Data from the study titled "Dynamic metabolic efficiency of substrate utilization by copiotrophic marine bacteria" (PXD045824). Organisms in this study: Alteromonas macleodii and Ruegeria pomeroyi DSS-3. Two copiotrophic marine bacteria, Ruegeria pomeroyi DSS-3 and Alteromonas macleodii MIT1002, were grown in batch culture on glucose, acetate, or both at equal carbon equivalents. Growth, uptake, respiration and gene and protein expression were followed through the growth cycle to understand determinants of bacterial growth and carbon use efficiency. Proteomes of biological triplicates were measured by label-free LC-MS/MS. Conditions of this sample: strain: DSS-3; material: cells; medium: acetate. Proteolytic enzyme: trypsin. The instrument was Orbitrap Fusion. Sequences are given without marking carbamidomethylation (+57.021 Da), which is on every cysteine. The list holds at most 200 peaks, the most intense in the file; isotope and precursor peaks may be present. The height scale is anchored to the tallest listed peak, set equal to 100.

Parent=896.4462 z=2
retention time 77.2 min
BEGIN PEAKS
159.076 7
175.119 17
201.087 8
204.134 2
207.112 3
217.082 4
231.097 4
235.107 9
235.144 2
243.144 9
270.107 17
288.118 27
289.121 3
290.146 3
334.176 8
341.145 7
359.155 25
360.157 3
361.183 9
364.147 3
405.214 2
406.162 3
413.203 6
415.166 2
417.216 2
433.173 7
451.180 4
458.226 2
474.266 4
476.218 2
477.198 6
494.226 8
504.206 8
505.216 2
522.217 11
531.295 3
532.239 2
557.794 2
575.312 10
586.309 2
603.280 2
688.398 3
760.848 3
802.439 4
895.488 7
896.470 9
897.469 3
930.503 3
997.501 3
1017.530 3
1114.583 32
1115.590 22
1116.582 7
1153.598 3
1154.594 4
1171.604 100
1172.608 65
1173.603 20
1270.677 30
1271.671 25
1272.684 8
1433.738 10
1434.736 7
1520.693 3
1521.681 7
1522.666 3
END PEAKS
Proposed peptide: ASEAYVGPSQNLTLADR (prob. 99%)
Formula: C76H122N22O28
Calculated monoisotopic mass: 1790.8799 Da
Precursor mass error: -1.1 ppm
Matched intensity: 85%
Cleavages seen: 15 of 16
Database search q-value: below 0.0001
Protein match: Penicillin amidase family protein (SPO2078, Q5LRP7)
Organism: Ruegeria pomeroyi
Observed mass: 1790.878 Da
Identified fragments:
175.119	y1
290.146	y2
361.183	y3
474.266	y4
575.312	y5
688.398	y6
802.439	y7
930.503	y8
1017.530	y9
1114.583	y10
557.794	y10^2+
1171.604	y11
586.309	y11^2+
1270.677	y12
1433.738	y13
159.076	b2
288.118	b3
359.155	b4
522.217	b5
1153.598	y11-18
270.107	b3-18
341.145	b4-18
504.206	b5-18
603.280	b6-18
494.226	a5
201.087	EA internal
207.112	AY-28 internal
217.082	SE internal
235.107	AY internal
334.176	AYV internal
364.147	EAY internal
417.216	YVGP internal
451.180	SEAY internal
289.121	b3 isotope
360.157	b4 isotope
1115.590	y10 isotope
1154.594	y11-18 isotope
1172.608	y11 isotope
1173.603	y11 2nd isotope
1271.671	y12 isotope
1272.684	y12 2nd isotope
1434.736	y13 isotope